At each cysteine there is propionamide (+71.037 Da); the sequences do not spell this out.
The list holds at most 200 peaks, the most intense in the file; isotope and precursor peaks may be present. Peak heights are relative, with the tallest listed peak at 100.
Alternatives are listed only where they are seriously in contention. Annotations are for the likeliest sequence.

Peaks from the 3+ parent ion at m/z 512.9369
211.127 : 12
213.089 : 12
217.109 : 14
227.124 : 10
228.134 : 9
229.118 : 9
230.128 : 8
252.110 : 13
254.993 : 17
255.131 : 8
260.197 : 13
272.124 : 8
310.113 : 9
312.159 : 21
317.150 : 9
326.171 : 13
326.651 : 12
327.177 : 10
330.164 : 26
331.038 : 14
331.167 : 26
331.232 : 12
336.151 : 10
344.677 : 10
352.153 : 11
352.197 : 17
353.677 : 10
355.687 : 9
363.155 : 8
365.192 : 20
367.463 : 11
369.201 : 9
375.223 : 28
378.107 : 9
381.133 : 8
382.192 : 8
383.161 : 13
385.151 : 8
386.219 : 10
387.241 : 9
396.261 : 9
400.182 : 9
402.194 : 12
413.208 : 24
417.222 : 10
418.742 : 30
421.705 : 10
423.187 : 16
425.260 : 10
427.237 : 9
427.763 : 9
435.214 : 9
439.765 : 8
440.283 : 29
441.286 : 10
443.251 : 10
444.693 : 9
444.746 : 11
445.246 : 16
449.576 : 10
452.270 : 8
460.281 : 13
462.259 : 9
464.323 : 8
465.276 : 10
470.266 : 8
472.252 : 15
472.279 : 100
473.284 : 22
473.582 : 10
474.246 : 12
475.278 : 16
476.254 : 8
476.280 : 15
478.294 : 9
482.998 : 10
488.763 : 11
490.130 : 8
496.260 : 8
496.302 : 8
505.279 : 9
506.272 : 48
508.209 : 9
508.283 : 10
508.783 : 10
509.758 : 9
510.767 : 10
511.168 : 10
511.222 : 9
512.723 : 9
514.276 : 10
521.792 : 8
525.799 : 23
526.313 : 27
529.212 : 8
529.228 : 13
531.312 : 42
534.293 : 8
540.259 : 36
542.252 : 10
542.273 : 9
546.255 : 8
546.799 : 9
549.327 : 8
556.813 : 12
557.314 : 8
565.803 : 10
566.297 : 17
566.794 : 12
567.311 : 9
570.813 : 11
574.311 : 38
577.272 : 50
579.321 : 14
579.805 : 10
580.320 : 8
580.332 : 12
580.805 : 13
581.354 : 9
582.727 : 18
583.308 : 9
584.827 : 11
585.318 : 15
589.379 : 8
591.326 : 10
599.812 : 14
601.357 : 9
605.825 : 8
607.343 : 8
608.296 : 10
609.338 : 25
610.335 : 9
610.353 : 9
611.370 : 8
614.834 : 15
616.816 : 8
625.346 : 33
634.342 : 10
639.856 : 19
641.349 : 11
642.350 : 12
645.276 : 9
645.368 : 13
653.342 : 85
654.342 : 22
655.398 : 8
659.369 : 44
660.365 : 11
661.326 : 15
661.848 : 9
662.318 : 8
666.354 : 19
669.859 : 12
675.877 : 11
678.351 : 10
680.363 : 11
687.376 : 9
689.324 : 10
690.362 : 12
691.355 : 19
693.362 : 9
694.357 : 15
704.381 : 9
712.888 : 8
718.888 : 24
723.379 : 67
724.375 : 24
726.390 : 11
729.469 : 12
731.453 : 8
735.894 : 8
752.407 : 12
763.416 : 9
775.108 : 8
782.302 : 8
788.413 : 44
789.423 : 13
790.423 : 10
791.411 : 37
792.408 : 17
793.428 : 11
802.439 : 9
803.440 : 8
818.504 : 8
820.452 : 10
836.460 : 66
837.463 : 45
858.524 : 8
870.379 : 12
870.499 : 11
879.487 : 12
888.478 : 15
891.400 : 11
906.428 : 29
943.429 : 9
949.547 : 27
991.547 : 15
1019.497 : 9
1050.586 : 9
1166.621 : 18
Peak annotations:
* 260.197 = y2
* 375.223 = y3
* 472.279 = y4
* 609.338 = y5
* 723.379 = y6
* 836.460 = y7
* 418.742 = y7++
* 949.547 = y8
* 475.278 = y8++
* 1050.586 = y9
* 525.799 = y9++
* 583.308 = y10++
* 639.856 = y11++
* 704.381 = y12++
* 591.326 = y5-H2O
* 353.677 = y6-NH3++
* 574.311 = y10-H2O++
* 326.171 = int. PDI
* 330.164 = int. LDT
* 365.192 = int. LNH
* 443.251 = int. LDTL
* 473.284 = y4 13C
* 837.463 = y7 13C
Peptide call: EELDTLLNHPDIK
Match probability: 99%
Modifications: none
Monoisotopic mass: 1535.7831 Da
Bond coverage: 11 of 12
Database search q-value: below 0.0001
Source protein: ADP-ribosylation factor-like protein 6 (ARL6, Q9H0F7)
Position in protein: 107-119
Residues whose order the peaks leave open: I12-K13

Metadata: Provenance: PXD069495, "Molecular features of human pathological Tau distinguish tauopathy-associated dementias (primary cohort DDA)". Sample from Homo sapiens. Proteolysis: trypsin. Tandem mass spectra were obtained on timsTOF Pro.